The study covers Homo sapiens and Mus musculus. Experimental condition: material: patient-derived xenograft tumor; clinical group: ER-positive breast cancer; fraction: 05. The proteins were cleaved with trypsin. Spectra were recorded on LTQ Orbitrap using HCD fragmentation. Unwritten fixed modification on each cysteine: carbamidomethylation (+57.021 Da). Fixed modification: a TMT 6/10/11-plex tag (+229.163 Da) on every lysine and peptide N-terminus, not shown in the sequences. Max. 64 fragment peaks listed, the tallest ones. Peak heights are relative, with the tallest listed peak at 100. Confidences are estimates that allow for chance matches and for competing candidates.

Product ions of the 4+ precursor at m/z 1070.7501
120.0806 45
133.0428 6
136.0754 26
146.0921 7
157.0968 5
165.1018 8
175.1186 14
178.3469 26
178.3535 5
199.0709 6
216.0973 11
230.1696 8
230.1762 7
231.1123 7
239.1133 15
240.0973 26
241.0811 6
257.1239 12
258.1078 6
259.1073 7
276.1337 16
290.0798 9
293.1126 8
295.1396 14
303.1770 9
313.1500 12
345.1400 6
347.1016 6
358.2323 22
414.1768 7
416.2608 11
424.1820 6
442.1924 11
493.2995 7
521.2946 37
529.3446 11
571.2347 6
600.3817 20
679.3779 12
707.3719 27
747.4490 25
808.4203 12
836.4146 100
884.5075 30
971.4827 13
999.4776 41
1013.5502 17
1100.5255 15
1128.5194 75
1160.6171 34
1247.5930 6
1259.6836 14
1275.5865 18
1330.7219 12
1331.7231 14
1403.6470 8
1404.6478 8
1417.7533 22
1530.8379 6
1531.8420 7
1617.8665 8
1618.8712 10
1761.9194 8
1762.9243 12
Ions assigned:
* 175.1186 = y_1 +R
* 303.1770 = y_2 +Q
* 416.2608 = y_3 +L
* 529.3446 = y_4 +L
* 600.3817 = y_5 +A
* 747.4490 = y_6 +F
* 884.5075 = y_7 +H
* 1013.5502 = y_8 +E
* 1160.6171 = y_9 +F
* 1259.6836 = y_10 +V
* 1330.7219 = y_11 +A
* 1417.7533 = y_12 +S
* 1530.8379 = y_13 +L
* 1617.8665 = y_14 +S
* 1761.9194 = y_16 +GS
* 358.2323 = b_1 +Q
* 521.2946 = b_2 +Y
* 707.3719 = b_3 +W
* 836.4146 = b_4 +E
* 999.4776 = b_5 +Y
* 1128.5194 = b_6 +E
* 1275.5865 = b_7 +F
* 1403.6470 = b_8 +Q
* 493.2995 = a_2
* 679.3779 = a_3
* 808.4203 = a_4
* 971.4827 = a_5
* 1100.5255 = a_6
* 1247.5930 = a_7
* 216.0973 = internal SQ
* 240.0973 = internal QE-H2O
* 257.1239 = internal QQ
* 258.1078 = internal QE
* 276.1337 = internal FQ
* 290.0798 = internal EC
* 293.1126 = internal EY
* 295.1396 = internal QPS-H2O
* 313.1500 = internal QPS
* 345.1400 = internal SQE
* 347.1016 = internal CEG
* 414.1768 = internal FEH
* 442.1924 = internal PSQE
* 571.2347 = internal PSQEE
* 120.0806 = Imm-F
* 133.0428 = Imm-C(cam)
* 136.0754 = Imm-Y
* 230.1696 = whole tag
* 1331.7231 = y_11 isotope
* 1404.6478 = b_8 isotope
* 1531.8420 = y_13 isotope
* 1618.8712 = y_14 isotope
* 1762.9243 = y_16 isotope
Proposed sequence: QYWEYEFQQQPSQEECEGSSLSAVFEHFALLQR
Confidence in the match: confident, 99%
Mods: only the fixed ones; Molecular formula: C189[13C]4H276N47[15N]O61S; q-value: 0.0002; Protein match: Vitronectin (Vtn, P29788); Protein positions: 277-309; Protein's organism: Mus musculus; Observed mass: 4278.971 Da; Stretches of unproven order: Q9-E17, G18-S19